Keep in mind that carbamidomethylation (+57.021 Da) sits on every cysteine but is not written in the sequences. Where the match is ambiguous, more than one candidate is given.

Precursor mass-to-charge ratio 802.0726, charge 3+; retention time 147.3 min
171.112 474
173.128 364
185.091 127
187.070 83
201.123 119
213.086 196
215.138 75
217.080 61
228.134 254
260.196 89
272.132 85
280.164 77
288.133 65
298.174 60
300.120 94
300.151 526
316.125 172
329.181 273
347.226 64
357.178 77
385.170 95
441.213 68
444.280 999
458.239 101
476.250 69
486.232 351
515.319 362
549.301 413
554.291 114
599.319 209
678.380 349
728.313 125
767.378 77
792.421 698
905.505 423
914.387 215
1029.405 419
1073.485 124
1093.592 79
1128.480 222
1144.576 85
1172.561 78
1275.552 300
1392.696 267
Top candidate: GLEWIGEINPDSSTINYAPSLK, probability 99%
Modified residues: none
Chemical formula: C108H166N26O36
Error: +0.1 ppm
Intensity explained: 73%
Backbone bonds with an ion: 13 of 21
Order taken from the database: G1-L2, G6-N9, P10-S12, S13-T14, L21-K22
Labelled peaks: b2 = 171.11; int(SL-CO) = 173.13; int(PS) = 185.09; int(GE) = 187.07; int(SL) = 201.12; int(PD) = 213.09; int(TI) = 215.14; int(IN) = 228.13; y2 = 260.20; int(PSL-H2O) = 280.16; int(EW-CO) = 288.13; int(PSL) = 298.17; int(PDS) = 300.12; b3 = 300.15; int(EW) = 316.13; int(TIN) = 329.18; y3 = 347.23; int(EIN) = 357.18; y4 = 444.28; a4 = 458.24; b4 = 486.23; y5 = 515.32; b5 = 599.32; y6 = 678.38; y7 = 792.42; y8 = 905.51; y10 = 1093.59; y13 = 1392.70

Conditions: Peptides were produced with trypsin as the protease. Instrument | Q Exactive Plus.